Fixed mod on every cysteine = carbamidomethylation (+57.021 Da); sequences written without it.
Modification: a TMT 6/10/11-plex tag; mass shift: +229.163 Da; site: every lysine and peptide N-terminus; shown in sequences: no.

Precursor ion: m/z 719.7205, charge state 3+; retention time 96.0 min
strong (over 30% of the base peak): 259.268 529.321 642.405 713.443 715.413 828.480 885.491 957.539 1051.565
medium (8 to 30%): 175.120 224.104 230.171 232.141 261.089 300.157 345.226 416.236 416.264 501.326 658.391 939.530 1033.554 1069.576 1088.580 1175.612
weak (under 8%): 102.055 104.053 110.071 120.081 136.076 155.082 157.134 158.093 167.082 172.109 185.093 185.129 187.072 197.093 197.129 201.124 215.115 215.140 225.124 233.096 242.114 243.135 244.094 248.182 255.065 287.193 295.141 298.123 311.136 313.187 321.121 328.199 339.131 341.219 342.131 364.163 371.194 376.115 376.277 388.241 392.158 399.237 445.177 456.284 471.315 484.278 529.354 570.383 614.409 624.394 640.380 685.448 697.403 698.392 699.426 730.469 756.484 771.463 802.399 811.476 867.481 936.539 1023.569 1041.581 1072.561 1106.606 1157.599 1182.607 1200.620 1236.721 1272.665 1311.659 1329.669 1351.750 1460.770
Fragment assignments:
m/z 102.055: imm E
m/z 104.053: imm M
m/z 155.082: internal-GP
m/z 157.134: internal-LA-CO
m/z 158.093: y_1-NH3
m/z 167.082: internal-PS-H2O
m/z 175.120: y_1
m/z 185.093: internal-PS
m/z 185.129: internal-LA
m/z 187.072: internal-AD
m/z 215.115: y_2-NH3
m/z 215.140: internal-EI-CO
m/z 224.104: internal-GPS-H2O
m/z 225.124: internal-EI-H2O
m/z 230.171: cleaved tag
m/z 232.141: y_2
m/z 233.096: internal-ME-CO
m/z 242.114: internal-GPS
m/z 243.135: internal-EI
m/z 244.094: internal-ADG
m/z 261.089: internal-ME
m/z 287.193: b_1
m/z 300.157: internal-LAD
m/z 328.199: y_3-NH3
m/z 345.226: y_3
m/z 371.194: internal-GELA
m/z 388.241: a_2
m/z 399.237: y_4-NH3
m/z 416.236: b_2
m/z 416.264: y_4
m/z 445.177: internal-PSME
m/z 501.326: a_3
m/z 529.321: b_3
m/z 614.409: a_4
m/z 624.394: b_4-H2O
m/z 640.380: y_6-H2O
m/z 642.405: b_4
m/z 658.391: y_6
m/z 685.448: a_5
m/z 697.403: y_7-H2O
m/z 698.392: y_7-NH3
m/z 713.443: b_5
m/z 715.413: y_7
m/z 811.476: y_8-NH3
m/z 867.481: b_7-H2O
m/z 885.491: b_7
m/z 939.530: y_9-H2O
m/z 957.539: y_9
m/z 1041.581: a_9
m/z 1051.565: b_9-H2O
m/z 1069.576: b_9
m/z 1088.580: y_10
m/z 1157.599: y_11-H2O
m/z 1175.612: y_11
m/z 1182.607: b_10-H2O
m/z 1200.620: b_10
m/z 1272.665: y_12
m/z 1311.659: b_11-H2O
m/z 1329.669: b_11
Interpretation: GEILADGPSMELGELALGR
Posterior probability: 0.99
Close rivals: none found
Modified residues: only the fixed ones; Formula: C90[13C]4H158N23[15N]O31S; Monoisotopic mass: 2156.1350 Da; Precursor mass error: +2.2 ppm; Bonds covered: 16 of 18; Protein: DNA-directed RNA polymerase subunit beta (rpoB, P37870); Precursor neutral mass: 2156.140 Da; Order not shown by the fragments: D6-G7, E14-L15

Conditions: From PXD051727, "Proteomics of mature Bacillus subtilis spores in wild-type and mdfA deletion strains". Taxonomy: Bacillus subtilis PY79. Sample details: strain: PY79; material: mature spores; extract: high pH reversed-phase peptide fraction; fraction: 3. Digestion enzyme: trypsin. For these measurements the instrument was Orbitrap Fusion.